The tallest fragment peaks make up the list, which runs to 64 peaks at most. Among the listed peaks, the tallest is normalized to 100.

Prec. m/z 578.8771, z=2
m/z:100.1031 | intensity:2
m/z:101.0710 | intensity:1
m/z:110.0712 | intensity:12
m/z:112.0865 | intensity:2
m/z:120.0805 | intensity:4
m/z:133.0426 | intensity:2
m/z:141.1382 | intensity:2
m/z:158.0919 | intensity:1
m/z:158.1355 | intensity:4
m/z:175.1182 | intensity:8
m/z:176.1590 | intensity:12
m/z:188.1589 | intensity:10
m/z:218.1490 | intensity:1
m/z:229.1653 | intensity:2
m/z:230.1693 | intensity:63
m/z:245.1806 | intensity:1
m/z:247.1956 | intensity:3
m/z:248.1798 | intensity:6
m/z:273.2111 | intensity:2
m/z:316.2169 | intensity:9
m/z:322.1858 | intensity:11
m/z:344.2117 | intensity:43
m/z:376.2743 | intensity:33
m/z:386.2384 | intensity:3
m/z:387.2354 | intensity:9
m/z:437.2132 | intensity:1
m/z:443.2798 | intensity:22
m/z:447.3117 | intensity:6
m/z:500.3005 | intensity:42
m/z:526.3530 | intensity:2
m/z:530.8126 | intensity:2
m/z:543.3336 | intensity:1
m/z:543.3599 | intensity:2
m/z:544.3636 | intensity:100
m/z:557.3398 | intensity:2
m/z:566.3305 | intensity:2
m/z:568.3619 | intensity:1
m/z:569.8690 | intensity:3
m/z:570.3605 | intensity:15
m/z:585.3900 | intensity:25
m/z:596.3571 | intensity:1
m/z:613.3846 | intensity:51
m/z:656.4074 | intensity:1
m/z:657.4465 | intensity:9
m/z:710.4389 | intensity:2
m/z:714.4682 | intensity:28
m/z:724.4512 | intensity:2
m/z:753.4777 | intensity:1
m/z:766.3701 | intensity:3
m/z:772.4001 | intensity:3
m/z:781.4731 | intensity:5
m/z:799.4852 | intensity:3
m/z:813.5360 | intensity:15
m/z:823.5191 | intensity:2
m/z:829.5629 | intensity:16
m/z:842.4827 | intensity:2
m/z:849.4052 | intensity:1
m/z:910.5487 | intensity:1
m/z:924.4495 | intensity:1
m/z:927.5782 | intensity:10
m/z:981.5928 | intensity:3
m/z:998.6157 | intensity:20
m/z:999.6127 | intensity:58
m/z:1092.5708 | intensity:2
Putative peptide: [TMT6plex]-NVGLPAK[TMT6plex]
Estimated confidence: very high, 99%
Other contenders: none
Elemental formula: C47[13C]8H95N11[15N]2O13 | Theoretical neutral mass: 1155.7381 Da | Error: +1.3 ppm | Bond coverage: 6 of 6 | Protein: Heat shock 70 kDa protein 14 (NEMVEDRAFT_v1g79267, A7RF55) | Organism: Nematostella vectensis | Measured neutral mass: 1155.740 Da
Fragment annotation: [(544.3636, "y3+"), (230.1693, "tag ion"), (613.3846, "b4+"), (344.2117, "b1+"), (500.3005, "b3+"), (376.2743, "y1+"), (714.4682, "y5+"), (585.3900, "a4+"), (443.2798, "b2+"), (570.3605, "prec-NH3++"), (813.5360, "y6+"), (316.2169, "a1+"), (657.4465, "y4+"), (447.3117, "y2+"), (781.4731, "b6+"), (569.8690, "prec-H2O++"), (710.4389, "b5+"), (526.3530, "y3-H2O+"), (753.4777, "a6+"), (596.3571, "b4-NH3+")]

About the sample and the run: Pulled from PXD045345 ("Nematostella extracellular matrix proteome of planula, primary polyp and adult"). The specimen is from Nematostella vectensis. Recorded for this sample: material: decellularized mesoglea (extracellular matrix). The enzyme used for digestion was trypsin. Spectrometer: Q Exactive.